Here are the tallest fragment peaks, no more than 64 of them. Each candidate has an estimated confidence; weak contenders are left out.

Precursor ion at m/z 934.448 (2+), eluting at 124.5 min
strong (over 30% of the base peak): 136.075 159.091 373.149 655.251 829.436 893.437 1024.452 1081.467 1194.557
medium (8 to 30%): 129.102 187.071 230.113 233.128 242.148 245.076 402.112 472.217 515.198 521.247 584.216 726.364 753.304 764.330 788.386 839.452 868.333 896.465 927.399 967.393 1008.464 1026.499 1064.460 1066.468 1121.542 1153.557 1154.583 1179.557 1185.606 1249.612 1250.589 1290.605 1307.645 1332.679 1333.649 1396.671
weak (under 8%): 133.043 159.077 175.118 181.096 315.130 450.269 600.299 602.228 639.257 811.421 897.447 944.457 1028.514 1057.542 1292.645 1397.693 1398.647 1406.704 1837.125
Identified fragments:
- y9, 893.437
- y10, 1008.464
- y11, 1121.542
- y13, 1249.612
- y14, 1396.671
- b2, 187.071
- b3, 373.149
- b4, 472.217
- y1-18, 129.102
- y9-64, 829.436
- y11-64, 1057.542
- y13-64, 1185.606
- y14-64, 1332.679
- a2, 159.077
- int GTA, 230.113
- int GAI, 242.148
- immonium W, 159.091
Call: DAWVFGAIDPSSGTAVM[+15.9949]K
Match confidence: fairly high, 90%
Formula: C83H126N20O27S
Bonds covered: 7 of 17
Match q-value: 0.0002
Protein match: glutamate carboxypeptidase II (MEDL_49716, A0A8S3TTS9)
Protein positions: 402-419
Neutral mass: 1866.881 Da
Residues whose order the peaks leave open: D1-A2, G6-A7, P10-K18

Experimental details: The biological source of the sample is Mytilus edulis. Sample conditions: material: digestive gland mitochondria; extract: phosphoprotein enrichment; treatment: hypoxia-reoxygenation (10 min anoxia, 15 min reoxygenation). Protein digestion was performed with trypsin. Acquisition was done on Q Exactive.